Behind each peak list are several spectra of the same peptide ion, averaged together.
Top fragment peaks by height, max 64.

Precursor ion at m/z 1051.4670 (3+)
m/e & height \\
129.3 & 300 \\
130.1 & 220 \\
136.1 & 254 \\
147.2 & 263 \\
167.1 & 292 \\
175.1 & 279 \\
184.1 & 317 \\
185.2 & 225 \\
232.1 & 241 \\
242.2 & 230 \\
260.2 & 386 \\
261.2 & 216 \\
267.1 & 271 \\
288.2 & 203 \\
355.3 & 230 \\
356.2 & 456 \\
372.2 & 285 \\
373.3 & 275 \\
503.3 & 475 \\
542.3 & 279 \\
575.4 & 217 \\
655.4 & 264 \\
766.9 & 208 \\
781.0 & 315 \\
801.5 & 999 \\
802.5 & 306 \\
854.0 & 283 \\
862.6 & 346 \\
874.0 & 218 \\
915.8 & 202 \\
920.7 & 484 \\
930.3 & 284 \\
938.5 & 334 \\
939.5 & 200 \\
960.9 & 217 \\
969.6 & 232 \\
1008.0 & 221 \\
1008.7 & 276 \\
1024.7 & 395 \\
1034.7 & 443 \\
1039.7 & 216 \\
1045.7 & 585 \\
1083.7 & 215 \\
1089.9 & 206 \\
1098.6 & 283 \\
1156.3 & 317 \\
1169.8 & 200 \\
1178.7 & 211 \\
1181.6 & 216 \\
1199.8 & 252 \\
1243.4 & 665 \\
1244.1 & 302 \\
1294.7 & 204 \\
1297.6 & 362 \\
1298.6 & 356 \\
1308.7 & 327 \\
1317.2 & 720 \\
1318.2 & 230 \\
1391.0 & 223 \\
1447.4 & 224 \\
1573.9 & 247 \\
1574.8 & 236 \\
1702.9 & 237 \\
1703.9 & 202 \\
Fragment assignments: Imm-Y (136.1) | y1 (147.2) | a2 (232.1) | b2-H2O or y2-H2O (242.2) | y2 (260.2) | y4^2+ (288.2) | b3-H2O (355.3) | b3-NH3 (356.2) | y3-NH3 (372.2) | b4-NH3 (503.3) | y4 (575.4) | y6 (801.5) | y6 13C (802.5) | y14^2+ (920.7) | y7 (938.5) | y7 13C (939.5) | y16^2+ (1034.7) | p-H2O^3+ (1045.7) | y18^2+ (1156.3) | y20^2+ (1243.4) | y10 (1297.6) | y10 13C (1298.6) | y21^2+ (1317.2) | y22^2+ (1391.0) | y23^2+ or b23^2+ (1447.4) | y12 (1573.9) | y12 13C (1574.8) | y13 (1702.9) | y13 13C (1703.9)
Rank 1: QMLM[Oxidation]FSSDQ[Deamidated]DLHEYITEEHPEWELK
Estimated confidence: likely, 75%
Other candidates: Q[Deamidated]MLM[Oxidation]FSSDQDLHEYITEEHPEWELK, long shot, 20%
These differ only in where the modification sits.

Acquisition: Organism of origin: Zea mays. Peptides were fragmented with HCD. The fragment scans are low resolution (about ±0.5 m/z).